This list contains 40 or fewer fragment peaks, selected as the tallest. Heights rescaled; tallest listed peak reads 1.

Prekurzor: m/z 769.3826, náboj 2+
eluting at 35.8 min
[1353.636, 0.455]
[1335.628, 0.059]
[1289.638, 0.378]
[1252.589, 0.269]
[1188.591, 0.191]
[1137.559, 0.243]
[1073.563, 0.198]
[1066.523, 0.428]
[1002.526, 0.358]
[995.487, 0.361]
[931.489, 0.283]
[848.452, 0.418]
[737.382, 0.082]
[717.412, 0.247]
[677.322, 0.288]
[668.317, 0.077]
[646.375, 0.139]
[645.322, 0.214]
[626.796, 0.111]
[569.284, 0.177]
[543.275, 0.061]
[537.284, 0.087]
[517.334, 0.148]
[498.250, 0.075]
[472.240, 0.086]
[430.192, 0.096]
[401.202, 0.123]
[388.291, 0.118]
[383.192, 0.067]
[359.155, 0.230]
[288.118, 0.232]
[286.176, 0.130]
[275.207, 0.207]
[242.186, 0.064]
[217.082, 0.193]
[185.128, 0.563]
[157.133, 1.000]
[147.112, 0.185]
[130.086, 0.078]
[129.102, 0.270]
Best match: AITDAAM[+15.9949]MAEELKK
ID confidence: 95%
Share of listed intensity explained: 99%
Bond coverage: 12 of 13
Neutral mass: 1536.751 Da
Labelled peaks:
129.102  y1-H2O
130.086  y1-NH3
147.112  y1
157.133  a2
185.128  b2
217.082  int(TD)
242.186  int(LK)
275.207  y2
286.176  b3
288.118  int(TDA)
359.155  int(TDAA)
383.192  b4-H2O
388.291  y3
401.202  b4
472.240  b5
498.250  y8 2+
517.334  y4
537.284  y10-CH4SO 2+
543.275  b6
569.284  y10 2+
626.796  y11 2+
645.322  y12-CH4SO 2+
646.375  y5
668.317  y12-H2O 2+
677.322  y12 2+
717.412  y6
737.382  precursor-CH4SO 2+
848.452  y7
931.489  y8-CH4SO
995.487  y8
1002.526  y9-CH4SO
1066.523  y9
1073.563  y10-CH4SO
1137.559  y10
1188.591  y11-CH4SO
1252.589  y11
1289.638  y12-CH4SO
1335.628  y12-H2O
1353.636  y12

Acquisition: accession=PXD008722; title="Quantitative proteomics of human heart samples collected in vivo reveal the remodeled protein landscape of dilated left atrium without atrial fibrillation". The sample was taken from Homo sapiens. Experimental condition: material: right atrium biopsy; clinical group: mitral valve regurgitation; fraction: 8. The protease used was trypsin. The fragmentation method was HCD, and the measurements were made on Q Exactive.